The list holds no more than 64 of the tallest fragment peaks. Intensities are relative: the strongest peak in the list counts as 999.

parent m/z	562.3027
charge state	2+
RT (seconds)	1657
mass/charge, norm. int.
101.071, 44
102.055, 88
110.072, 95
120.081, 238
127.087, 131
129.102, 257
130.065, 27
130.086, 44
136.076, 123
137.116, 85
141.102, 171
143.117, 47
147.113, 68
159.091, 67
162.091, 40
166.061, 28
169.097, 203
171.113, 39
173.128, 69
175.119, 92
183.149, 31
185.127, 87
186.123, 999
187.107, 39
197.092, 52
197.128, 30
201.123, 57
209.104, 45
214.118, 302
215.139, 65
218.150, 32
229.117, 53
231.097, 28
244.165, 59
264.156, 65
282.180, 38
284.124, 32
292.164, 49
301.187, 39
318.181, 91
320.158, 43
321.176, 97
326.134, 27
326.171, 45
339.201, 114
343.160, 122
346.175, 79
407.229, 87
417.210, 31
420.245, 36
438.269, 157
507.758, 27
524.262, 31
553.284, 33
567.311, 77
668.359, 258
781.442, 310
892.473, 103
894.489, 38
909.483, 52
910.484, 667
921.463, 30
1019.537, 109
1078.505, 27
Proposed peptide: NVELTEVGPR(+10)
ID confidence: 99%
PTMs: a heavy SILAC label on R10
Calculated mass: 1122.5909 Da
Precursor mass error: -0.0 ppm
Explained intensity: 55%
Cleavages seen: 8 of 9
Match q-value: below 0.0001
Source protein: U3 small nucleolar ribonucleoprotein protein IMP4 (IMP4, Q96G21)
Residues: 241-250
Taxon: Homo sapiens
Order taken from the database: N1-V2
Peak assignments: {"imm. E": 102.06, "y1": 185.13, "a2": 186.12, "b2-NH3": 197.09, "int LT-H2O": 197.13, "int VE-CO": 201.12, "b2": 214.12, "int LT": 215.14, "int VE": 229.12, "int TE": 231.10, "y2": 282.18, "b3-NH3": 326.13, "y6-NH3++": 326.17, "y3": 339.20, "b3": 343.16, "y4": 438.27, "y5": 567.31, "y6": 668.36, "y7": 781.44, "y8-H2O": 892.47, "y8": 910.48, "b9-H2O": 921.46}

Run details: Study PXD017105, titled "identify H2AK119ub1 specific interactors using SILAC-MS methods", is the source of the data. The material is from Homo sapiens. Experimental condition: strain: HEK293T; material: nuclear extract pull-down; extract: mononucleosome pull-down, in-gel digest; bait: H2AK119ub1 mononucleosome and unmodified H2A mononucleosome mixed. The protein sample was treated with trypsin for digestion. MS/MS on Q Exactive, fragmentation by HCD.